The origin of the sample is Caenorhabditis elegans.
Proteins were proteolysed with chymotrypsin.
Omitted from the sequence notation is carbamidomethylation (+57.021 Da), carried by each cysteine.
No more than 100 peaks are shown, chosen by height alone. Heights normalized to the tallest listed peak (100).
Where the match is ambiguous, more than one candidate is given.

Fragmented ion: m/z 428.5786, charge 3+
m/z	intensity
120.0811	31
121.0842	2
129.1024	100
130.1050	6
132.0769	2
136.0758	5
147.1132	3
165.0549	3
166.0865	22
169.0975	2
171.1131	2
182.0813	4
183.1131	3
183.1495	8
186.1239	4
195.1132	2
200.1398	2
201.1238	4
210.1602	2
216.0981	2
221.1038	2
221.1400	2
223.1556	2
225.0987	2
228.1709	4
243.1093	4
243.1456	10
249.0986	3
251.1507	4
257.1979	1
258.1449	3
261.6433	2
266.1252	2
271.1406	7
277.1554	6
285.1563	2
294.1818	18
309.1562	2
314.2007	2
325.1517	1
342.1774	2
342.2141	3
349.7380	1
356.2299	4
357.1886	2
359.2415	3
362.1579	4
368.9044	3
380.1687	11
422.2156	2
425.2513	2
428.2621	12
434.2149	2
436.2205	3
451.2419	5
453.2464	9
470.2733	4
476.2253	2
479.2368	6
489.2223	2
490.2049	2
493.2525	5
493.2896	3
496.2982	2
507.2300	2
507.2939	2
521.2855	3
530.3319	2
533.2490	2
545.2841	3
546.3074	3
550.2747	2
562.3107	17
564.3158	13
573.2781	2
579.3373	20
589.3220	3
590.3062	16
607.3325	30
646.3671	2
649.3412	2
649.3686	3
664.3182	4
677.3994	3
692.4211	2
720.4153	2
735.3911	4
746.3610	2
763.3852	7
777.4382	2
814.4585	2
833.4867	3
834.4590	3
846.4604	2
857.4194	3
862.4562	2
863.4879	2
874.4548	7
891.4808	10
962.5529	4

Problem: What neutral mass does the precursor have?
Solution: First m/z − 1.00728, then × 3: 1282.714 Da.

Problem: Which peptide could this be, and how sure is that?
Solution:
1) KVNQHIGGGVKF [confident, 99%]

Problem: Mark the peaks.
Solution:
- 120.0811: imm. F
- 121.0842: imm. F M+1
- 166.0865: y_1
- 210.1602: b_2-H2O
- 228.1709: b_2
- 271.1406: internal GGGV
- 277.1554: y_2-NH3
- 285.1563: internal IGGG
- 294.1818: y_2
- 342.1774: internal VNQ
- 342.2141: b_3
- 380.1687: internal NQH
- 453.2464: b_4-NH3
- 470.2733: b_4
- 479.2368: internal VNQH
- 493.2525: internal NQHI
- 507.2939: y_5
- 564.3158: y_6
- 579.3373: a_5
- 589.3220: b_5-H2O
- 590.3062: b_5-NH3
- 607.3325: b_5
- 677.3994: y_7
- 692.4211: a_6
- 720.4153: b_6
- 777.4382: b_7
- 814.4585: y_8
- 834.4590: b_8
- 863.4879: a_9
- 874.4548: b_9-NH3
- 891.4808: b_9